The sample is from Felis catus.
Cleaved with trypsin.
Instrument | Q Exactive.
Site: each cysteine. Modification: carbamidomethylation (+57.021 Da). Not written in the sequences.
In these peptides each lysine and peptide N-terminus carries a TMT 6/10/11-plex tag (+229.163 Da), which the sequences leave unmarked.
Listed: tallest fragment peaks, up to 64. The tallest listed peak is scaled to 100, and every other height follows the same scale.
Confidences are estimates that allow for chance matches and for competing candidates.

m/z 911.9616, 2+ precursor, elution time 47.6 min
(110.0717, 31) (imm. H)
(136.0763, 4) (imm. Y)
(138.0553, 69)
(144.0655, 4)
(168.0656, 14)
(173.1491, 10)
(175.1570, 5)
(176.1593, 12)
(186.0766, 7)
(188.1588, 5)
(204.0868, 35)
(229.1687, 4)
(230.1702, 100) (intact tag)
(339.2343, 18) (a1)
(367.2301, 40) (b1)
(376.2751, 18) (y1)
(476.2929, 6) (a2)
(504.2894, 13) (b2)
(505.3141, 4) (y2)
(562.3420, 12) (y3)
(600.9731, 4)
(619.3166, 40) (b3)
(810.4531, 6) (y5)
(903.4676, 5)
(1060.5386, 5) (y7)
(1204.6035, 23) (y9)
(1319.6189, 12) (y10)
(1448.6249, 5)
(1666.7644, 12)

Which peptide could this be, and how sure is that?
HHDGSYSTFGEK
Chance of being right: 0.99
Also possible: -

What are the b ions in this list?
b1, b2 and b3.

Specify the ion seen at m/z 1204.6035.
m/z 1204.6035, ion y9, the last 9 residues (GSYSTFGEK), charge 1+.